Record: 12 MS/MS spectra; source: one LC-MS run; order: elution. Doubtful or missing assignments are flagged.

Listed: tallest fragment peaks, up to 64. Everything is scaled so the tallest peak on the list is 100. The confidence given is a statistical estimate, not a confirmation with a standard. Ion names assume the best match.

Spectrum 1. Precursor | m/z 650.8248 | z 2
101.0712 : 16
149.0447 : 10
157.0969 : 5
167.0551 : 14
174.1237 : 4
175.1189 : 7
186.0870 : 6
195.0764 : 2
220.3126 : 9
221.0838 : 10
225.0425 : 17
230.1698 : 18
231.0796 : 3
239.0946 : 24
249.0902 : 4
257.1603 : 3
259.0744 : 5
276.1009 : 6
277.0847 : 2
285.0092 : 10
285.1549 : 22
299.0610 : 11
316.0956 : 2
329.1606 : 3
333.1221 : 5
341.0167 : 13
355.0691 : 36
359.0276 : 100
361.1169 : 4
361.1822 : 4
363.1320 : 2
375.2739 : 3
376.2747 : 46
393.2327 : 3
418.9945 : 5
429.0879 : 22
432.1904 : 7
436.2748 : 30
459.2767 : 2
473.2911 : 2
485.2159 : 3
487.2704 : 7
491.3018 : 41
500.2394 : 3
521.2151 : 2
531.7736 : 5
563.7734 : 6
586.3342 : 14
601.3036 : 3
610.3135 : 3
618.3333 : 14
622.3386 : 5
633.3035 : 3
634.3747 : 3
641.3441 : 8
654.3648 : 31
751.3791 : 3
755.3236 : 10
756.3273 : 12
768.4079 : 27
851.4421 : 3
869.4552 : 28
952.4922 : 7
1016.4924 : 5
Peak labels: y1 = 376.2747, y2 = 491.3018, y3 = 654.3648, y5 = 869.4552, y4 = 768.4079, b3 = 285.1549, tag ion = 230.1698, immonium Q = 101.0712, b4 = 432.1904, y6-CH4SO = 952.4922, y7-H2O²⁺ = 563.7734, y6 = 1016.4924, internal GQM[+15.9949] = 333.1221, b2 = 157.0969, y5-H2O = 851.4421, a3 = 257.1603, y4-NH3 = 751.3791, y6-NH3²⁺ = 500.2394, y2-H2O = 473.2911, internal M[+15.9949]TN = 363.1320
Assignment: VGQM[+15.9949]TNYDK[+229.1629]
Match probability: 0.99
Chemical formula: C52[13C]4H90N13[15N]O19S
Theoretical neutral mass: 1299.6332 Da
Precursor error: +1.4 ppm
Bonds covered: 7 of 8
Taxon: Oceanidesulfovibrio marinus

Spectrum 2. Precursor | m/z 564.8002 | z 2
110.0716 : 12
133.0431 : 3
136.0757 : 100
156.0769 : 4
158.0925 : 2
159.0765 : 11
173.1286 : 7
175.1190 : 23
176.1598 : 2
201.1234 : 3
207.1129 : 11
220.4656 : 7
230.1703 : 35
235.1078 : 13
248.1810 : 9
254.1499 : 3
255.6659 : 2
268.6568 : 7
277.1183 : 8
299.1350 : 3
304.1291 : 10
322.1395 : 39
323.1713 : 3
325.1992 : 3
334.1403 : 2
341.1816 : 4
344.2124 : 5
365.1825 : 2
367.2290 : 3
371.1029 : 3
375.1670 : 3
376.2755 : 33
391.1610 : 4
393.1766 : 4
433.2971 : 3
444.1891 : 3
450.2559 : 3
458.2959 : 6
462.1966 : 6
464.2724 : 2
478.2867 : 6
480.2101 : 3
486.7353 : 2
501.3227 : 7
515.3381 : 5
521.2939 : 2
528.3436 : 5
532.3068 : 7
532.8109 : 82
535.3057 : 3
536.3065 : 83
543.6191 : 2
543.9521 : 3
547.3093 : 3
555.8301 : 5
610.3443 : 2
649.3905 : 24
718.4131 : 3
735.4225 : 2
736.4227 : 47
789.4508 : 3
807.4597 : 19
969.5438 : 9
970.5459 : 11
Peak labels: immonium Y = 136.0757, y2 = 536.3065, y4 = 736.4227, b3 = 322.1395, tag ion = 230.1703, y1 = 376.2755, y3 = 649.3905, y5 = 807.4597, internal AY = 235.1078, b2 = 159.0765, internal AY-CO = 207.1129, b3-H2O = 304.1291, internal SI-CO = 173.1286, b5-H2O = 462.1966, b4 = 393.1766, b4-H2O = 375.1670, immonium C(cam) = 133.0431, internal SI = 201.1234, b5 = 480.2101, y4-H2O = 718.4131, y5-H2O = 789.4508, a4 = 365.1825
Assignment: SAYASIC[+57.0215]K[+229.1629]
Match probability: 0.99
Chemical formula: C46[13C]4H82N11[15N]O15S
Theoretical neutral mass: 1127.5848 Da
Precursor error: +0.9 ppm
Bonds covered: 6 of 7
Taxon: Oceanidesulfovibrio marinus

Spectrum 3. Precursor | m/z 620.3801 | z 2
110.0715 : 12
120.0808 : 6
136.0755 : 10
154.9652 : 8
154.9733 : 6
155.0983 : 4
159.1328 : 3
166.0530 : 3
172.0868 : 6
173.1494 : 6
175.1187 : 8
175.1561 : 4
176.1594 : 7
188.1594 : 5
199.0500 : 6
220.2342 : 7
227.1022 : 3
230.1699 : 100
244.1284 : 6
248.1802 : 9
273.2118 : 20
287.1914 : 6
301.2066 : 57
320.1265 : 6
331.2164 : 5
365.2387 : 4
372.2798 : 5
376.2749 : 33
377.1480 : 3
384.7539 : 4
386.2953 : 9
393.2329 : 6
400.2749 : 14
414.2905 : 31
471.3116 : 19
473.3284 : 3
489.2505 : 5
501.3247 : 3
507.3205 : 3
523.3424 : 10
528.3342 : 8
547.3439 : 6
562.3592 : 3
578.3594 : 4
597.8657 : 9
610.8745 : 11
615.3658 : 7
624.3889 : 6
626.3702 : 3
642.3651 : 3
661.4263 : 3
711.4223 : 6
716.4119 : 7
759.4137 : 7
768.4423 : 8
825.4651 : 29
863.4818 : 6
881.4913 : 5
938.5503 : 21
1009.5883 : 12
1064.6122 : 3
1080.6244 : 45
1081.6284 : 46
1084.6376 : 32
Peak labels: tag ion = 230.1699, y1 = 376.2749, precursor-H2O²⁺ = 610.8745, y2 = 523.3424, b4 = 528.3342, b5 = 615.3658, b6 = 716.4119, b7 = 863.4818, y3 = 624.3889, b1 = 287.1914, y4 = 711.4223, immonium F = 120.0808
Assignment: [+229.1629]-GAAVSTFK[+229.1629] picked at isotope +1
Match probability: 0.70

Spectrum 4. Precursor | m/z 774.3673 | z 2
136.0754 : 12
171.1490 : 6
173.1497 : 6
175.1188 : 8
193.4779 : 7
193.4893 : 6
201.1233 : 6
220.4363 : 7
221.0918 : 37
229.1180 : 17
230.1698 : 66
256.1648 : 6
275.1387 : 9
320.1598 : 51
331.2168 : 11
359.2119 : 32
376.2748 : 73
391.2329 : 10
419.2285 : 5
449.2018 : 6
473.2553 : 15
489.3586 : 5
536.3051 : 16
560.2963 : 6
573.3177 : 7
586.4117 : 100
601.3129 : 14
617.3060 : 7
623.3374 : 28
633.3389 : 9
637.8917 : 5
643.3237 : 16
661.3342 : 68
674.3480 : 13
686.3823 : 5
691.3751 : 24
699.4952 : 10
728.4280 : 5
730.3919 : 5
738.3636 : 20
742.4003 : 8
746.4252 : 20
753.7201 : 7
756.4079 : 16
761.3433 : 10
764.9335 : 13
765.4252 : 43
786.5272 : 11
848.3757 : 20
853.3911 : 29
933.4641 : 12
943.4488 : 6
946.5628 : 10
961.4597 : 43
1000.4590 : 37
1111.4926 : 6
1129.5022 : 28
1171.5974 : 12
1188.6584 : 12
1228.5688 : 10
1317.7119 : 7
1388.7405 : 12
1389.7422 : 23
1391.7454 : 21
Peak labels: y1 = 376.2748, tag ion = 230.1698, b3 = 320.1598, y6 = 1000.4590, b2 = 221.0918, y5 = 853.3911, y7 = 1129.5022, y3 = 623.3374, y4 = 738.3636, y2 = 536.3051, immonium Y = 136.0754, y8 = 1228.5688, a4 = 391.2329, y7-H2O = 1111.4926, internal GVV = 256.1648, b4 = 419.2285
Assignment: YGVVEFDDSC[+57.0215]K[+229.1629]
Match probability: 0.99
Chemical formula: C65[13C]4H103N14[15N]O23S
Theoretical neutral mass: 1546.7177 Da
Precursor error: +1.5 ppm
Bonds covered: 9 of 10
Taxon: Oceanidesulfovibrio marinus

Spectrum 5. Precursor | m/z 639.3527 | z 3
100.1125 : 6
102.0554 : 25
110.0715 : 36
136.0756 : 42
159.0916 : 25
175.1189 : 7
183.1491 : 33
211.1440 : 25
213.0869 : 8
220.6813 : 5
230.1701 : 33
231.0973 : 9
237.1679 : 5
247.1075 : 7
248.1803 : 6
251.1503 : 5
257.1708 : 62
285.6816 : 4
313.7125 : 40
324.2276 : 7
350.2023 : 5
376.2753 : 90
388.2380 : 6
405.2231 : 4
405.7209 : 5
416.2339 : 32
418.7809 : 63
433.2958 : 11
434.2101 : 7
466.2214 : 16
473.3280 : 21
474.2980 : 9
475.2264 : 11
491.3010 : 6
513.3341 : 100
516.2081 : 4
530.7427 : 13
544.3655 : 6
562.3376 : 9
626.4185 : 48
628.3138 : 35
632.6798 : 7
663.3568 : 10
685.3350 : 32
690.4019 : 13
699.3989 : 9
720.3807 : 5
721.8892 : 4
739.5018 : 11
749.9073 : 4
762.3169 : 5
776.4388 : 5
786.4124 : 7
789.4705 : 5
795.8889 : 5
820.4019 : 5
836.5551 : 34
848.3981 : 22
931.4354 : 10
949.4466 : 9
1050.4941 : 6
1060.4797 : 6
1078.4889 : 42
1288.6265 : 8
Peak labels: y2 = 513.3341, y1 = 376.2753, y5²⁺ = 418.7809, y2²⁺ = 257.1708, y3 = 626.4185, b8 = 1078.4889, immonium Y = 136.0756, y3²⁺ = 313.7125, immonium H = 110.0715, b4 = 628.3138, y5 = 836.5551, tag ion = 230.1701, internal PI-CO = 183.1491, b5 = 685.3350, b2 = 416.2339, immonium E = 102.0554, internal PI = 211.1440, b6 = 848.3981, y4 = 739.5018, b7-H2O = 931.4354, internal TE = 231.0973, y6-H2O²⁺ = 474.2980, b7 = 949.4466, internal PN[+0.9840] = 213.0869, b10 = 1288.6265, precursor-H2O³⁺ = 632.6798, internal PIL = 324.2276, b8-H2O = 1060.4797, a8 = 1050.4941, a2 = 388.2380, a6 = 820.4019, internal LH = 251.1503, y11²⁺ = 749.9073
Assignment: [+229.1629]-GEPN[+0.9840]GYTEPILHK[+229.1629] picked at isotope +2
Match probability: 0.90
Chemical formula: C81[13C]8H138N18[15N]2O26
Theoretical neutral mass: 1913.0300 Da
Bonds covered: 10 of 12
Taxon: Oceanidesulfovibrio marinus

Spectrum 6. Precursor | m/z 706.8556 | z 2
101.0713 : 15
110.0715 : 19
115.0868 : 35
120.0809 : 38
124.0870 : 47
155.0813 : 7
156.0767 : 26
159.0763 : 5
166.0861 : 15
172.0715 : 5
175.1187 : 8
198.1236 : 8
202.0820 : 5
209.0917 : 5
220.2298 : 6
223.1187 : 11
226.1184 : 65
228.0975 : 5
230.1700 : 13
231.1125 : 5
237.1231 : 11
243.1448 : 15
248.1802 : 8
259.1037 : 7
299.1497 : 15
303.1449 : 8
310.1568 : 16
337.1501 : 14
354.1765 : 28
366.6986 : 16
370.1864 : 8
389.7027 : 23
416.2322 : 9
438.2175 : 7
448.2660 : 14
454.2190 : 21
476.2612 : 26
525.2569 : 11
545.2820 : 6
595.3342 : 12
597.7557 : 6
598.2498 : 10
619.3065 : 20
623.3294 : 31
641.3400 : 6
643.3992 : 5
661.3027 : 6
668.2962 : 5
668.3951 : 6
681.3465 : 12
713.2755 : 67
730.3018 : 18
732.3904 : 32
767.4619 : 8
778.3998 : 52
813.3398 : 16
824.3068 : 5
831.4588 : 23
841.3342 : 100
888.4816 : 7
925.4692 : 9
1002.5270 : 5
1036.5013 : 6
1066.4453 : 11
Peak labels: immonium F = 120.0809, b5 = 732.3904, b6 = 831.4588, b4 = 619.3065, immonium Q = 101.0713, y1 = 166.0861, tag ion = 230.1700, y2 = 237.1231, b6-CH4SO = 767.4619, b7 = 888.4816, b5-CH4SO = 668.3951, b8 = 1002.5270
Assignment: [+229.1629]-GQGM[+15.9949]LVGNSSAF
Match probability: 0.90
Chemical formula: C57[13C]4H98N15[15N]O20S
Theoretical neutral mass: 1411.6969 Da
Precursor error: -0.1 ppm
Bonds covered: 7 of 11

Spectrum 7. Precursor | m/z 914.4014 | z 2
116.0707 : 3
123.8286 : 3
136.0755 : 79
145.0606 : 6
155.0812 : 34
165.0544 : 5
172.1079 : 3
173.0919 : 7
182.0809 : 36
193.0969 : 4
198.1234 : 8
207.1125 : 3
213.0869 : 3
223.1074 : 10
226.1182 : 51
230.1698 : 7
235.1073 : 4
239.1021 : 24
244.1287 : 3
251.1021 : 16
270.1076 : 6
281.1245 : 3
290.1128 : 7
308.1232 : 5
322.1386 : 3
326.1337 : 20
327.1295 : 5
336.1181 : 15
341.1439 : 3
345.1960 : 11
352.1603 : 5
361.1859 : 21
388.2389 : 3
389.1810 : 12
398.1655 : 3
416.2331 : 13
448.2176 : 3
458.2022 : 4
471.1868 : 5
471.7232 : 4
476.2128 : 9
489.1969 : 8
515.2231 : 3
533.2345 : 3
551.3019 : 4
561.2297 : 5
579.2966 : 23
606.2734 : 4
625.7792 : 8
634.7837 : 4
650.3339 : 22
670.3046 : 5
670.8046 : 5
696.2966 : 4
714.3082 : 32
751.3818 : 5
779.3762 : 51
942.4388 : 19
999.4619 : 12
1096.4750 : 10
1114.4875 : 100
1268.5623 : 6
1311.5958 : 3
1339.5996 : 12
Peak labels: b8 = 1114.4875, immonium Y = 136.0755, internal PGA = 226.1182, b5 = 779.3762, y1 = 182.0809, internal PG = 155.0812, y7 = 714.3082, y2 = 239.1021, b3 = 579.2966, b4 = 650.3339, y3 = 326.1337, b6 = 942.4388, internal YS = 251.1021, internal YGD = 336.1181, b2 = 416.2331, b7 = 999.4619, b11 = 1339.5996, internal PGAY = 389.1810, b1 = 345.1960, internal YS-CO = 223.1074, b8-H2O = 1096.4750, internal PGAYS = 476.2128, y4 = 489.1969, tag ion = 230.1698, internal SG = 145.0606, b10 = 1268.5623, internal GDP = 270.1076, y4-H2O = 471.1868, internal GDPG = 327.1295, a5 = 751.3818, y3-H2O = 308.1232, a3 = 551.3019, y7-H2O = 696.2966, internal AY = 235.1073, a2 = 388.2389, internal AYS = 322.1386, internal DPGA = 341.1439, internal PGAYSG = 533.2345, internal AY-CO = 207.1125, a11 = 1311.5958, internal DP = 213.0869
Assignment: [+229.1629]-DAYAEYGDPGAYSGY
Match probability: 0.99
Chemical formula: C80[13C]4H111N16[15N]O29
Theoretical neutral mass: 1826.7838 Da
Precursor error: +2.4 ppm
Bonds covered: 13 of 14
Taxon: Oceanidesulfovibrio marinus

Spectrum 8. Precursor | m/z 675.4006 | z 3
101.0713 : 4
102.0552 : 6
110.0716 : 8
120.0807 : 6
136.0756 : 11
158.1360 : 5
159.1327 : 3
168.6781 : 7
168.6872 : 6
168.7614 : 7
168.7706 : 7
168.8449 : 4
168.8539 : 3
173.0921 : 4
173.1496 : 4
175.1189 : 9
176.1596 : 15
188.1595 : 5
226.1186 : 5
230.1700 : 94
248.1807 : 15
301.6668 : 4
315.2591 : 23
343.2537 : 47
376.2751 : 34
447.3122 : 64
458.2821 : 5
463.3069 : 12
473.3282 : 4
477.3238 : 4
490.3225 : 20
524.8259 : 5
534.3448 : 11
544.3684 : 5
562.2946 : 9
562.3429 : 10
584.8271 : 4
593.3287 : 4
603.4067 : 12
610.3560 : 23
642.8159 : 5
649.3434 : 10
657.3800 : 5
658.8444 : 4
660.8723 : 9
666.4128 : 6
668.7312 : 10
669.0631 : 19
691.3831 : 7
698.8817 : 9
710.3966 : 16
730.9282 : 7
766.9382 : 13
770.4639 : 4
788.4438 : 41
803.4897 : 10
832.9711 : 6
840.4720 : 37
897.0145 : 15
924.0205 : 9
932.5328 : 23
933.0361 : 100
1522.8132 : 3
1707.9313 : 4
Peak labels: tag ion = 230.1700, y2 = 447.3122, b1 = 343.2537, b10²⁺ = 788.4438, y11²⁺ = 840.4720, y1 = 376.2751, y7²⁺ = 610.3560, a1 = 315.2591, b2 = 490.3225, precursor-NH3³⁺ = 669.0631, y9²⁺ = 710.3966, y10²⁺ = 766.9382, b3 = 603.4067, precursor-H2O³⁺ = 668.7312, y3 = 562.3429, b5 = 803.4897, b9²⁺ = 730.9282, y4 = 691.3831, immonium F = 120.0807, immonium E = 102.0552, b8²⁺ = 666.4128, y5²⁺ = 524.8259
Assignment: [+229.1629]-IFLAEGNK[+229.1629]EDAK[+229.1629] picked at isotope +2
Match probability: 0.99
Chemical formula: C83[13C]12H155N18[15N]3O26
Theoretical neutral mass: 2021.1766 Da
Bonds covered: 9 of 11
Taxon: Oceanidesulfovibrio marinus

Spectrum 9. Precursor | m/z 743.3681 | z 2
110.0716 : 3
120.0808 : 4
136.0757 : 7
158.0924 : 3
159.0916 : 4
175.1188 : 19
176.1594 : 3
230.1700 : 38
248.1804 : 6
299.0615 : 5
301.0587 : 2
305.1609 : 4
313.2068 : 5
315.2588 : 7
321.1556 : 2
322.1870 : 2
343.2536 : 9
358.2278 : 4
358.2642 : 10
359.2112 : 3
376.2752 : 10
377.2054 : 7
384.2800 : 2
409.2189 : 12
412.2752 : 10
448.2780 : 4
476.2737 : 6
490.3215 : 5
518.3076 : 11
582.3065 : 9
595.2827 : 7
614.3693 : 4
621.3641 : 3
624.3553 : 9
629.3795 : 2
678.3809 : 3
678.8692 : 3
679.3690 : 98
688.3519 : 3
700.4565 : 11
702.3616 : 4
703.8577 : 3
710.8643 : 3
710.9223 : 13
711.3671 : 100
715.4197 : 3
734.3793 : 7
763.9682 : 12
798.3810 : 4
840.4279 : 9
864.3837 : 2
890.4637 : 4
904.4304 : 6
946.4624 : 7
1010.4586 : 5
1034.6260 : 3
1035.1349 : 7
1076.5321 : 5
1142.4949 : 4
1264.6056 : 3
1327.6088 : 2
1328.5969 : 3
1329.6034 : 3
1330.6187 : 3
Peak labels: tag ion = 230.1700, y1 = 175.1188, y3 = 409.2189, b1 = 343.2536, immonium Y = 136.0757, y5 = 595.2827, a1 = 315.2588, b2 = 490.3215, b8 = 1076.5321, immonium F = 120.0808, b6 = 890.4637, y10 = 1142.4949, y1-NH3 = 158.0924, b4 = 678.3809, b3 = 621.3641, y2-NH3 = 321.1556, y8 = 864.3837
Assignment: [+229.1629]-IFMGPDADAYR picked at isotope +1
Match probability: 0.90
Chemical formula: C64[13C]4H102N15[15N]O19S
Theoretical neutral mass: 1483.7332 Da
Bonds covered: 7 of 10
Taxon: Oceanidesulfovibrio marinus

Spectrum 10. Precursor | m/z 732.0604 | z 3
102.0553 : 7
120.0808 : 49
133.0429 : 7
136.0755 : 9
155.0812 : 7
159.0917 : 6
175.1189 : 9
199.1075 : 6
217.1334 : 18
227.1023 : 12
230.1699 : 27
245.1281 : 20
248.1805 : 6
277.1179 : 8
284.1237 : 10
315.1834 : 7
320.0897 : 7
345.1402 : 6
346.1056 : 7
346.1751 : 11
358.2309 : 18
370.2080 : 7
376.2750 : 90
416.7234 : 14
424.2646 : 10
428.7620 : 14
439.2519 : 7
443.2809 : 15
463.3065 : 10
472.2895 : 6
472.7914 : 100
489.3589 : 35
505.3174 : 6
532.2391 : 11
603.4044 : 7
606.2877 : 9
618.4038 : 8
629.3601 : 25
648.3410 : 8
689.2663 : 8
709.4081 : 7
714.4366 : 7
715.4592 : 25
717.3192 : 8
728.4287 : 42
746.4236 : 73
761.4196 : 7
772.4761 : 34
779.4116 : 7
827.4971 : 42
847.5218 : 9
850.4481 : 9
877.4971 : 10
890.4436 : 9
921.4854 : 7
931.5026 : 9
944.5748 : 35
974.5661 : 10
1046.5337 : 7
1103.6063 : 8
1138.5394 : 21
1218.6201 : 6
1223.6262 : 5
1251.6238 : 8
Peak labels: y1 = 376.2750, immonium F = 120.0808, b5 = 827.4971, b4 = 728.4287, y2 = 489.3589, y5 = 772.4761, tag ion = 230.1699, y4 = 715.4592, b3 = 629.3601, y4²⁺ = 358.2309, b2 = 443.2809, b6 = 974.5661, internal GPE = 284.1237, b7 = 1103.6063, y3 = 618.4038, internal N[+0.9840]GM[+15.9949] = 320.0897, immonium E = 102.0553, immonium W = 159.0917
Assignment: [+229.1629]-NVWVVFEN[+0.9840]GM[+15.9949]GPELK[+229.1629]
Match probability: 0.90
Chemical formula: C95[13C]8H158N20[15N]2O28S
Theoretical neutral mass: 2193.1546 Da
Precursor error: +2.2 ppm
Bonds covered: 11 of 14

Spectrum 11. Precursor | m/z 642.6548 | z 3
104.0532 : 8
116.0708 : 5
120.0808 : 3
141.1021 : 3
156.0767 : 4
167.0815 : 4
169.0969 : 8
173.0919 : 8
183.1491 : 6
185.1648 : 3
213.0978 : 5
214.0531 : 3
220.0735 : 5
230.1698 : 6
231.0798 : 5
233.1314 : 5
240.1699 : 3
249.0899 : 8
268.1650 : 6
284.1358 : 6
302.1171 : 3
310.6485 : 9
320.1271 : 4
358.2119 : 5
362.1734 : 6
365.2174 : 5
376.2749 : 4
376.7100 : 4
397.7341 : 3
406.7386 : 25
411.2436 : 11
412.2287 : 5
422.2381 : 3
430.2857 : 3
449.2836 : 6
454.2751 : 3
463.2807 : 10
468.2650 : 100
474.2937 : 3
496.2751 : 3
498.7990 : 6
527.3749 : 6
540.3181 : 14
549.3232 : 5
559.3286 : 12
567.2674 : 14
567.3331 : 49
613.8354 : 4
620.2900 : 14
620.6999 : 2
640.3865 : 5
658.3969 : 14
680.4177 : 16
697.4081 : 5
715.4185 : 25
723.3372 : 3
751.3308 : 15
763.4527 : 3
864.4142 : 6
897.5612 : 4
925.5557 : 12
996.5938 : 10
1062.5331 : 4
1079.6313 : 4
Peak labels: b4 = 751.3308, b3 = 620.2900, y5 = 567.2674, immonium M = 104.0532, tag ion = 230.1698, b5 = 864.4142, y3 = 284.1358, y2 = 213.0978, y10 = 1062.5331, y1 = 156.0767, a4 = 723.3372
Assignment: [+229.1629]-NEM[+15.9949]MLPAVLDPWAGH
Match probability: 0.85
Chemical formula: C83[13C]4H133N20[15N]O24S2
Theoretical neutral mass: 1924.9378 Da
Precursor error: +2.5 ppm
Bonds covered: 7 of 14
Taxon: Oceanidesulfovibrio marinus

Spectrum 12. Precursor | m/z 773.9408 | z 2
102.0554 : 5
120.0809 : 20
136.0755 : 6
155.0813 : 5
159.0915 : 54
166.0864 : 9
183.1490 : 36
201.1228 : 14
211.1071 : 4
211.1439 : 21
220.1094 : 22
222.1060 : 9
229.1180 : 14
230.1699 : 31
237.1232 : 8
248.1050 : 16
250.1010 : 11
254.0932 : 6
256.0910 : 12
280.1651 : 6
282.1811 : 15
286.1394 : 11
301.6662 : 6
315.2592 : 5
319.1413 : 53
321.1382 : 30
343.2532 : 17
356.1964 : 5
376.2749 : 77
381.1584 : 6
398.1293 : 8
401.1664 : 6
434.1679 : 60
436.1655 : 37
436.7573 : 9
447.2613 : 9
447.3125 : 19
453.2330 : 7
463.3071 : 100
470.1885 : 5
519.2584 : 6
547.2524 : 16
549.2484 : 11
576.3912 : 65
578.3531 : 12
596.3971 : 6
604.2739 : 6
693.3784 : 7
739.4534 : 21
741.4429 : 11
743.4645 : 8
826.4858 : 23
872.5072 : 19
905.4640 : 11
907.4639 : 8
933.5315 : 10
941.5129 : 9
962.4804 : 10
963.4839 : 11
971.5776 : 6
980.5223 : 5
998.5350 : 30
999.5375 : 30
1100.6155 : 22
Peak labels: tag ion = 230.1699, b8 = 1100.6155, immonium F = 120.0809, b6 = 872.5072, b1 = 343.2532, y1 = 166.0864, y4 = 447.2613, y2 = 237.1232, b5 = 743.4645, b7 = 971.5776, b4 = 596.3971, a1 = 315.2592, immonium E = 102.0554
Assignment: [+229.1629]-IPVGFEVEPIAF
Match probability: 0.90
Chemical formula: C73[13C]4H116N13[15N]O19
Theoretical neutral mass: 1545.8646 Da
Precursor error: +1.6 ppm
Bonds covered: 8 of 11

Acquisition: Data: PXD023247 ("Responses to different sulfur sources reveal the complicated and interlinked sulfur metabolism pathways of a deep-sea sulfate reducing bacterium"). Organism(s): Oceanidesulfovibrio marinus. The digest was prepared with trypsin. Recorded with HCD fragmentation (instrument: Q Exactive Plus).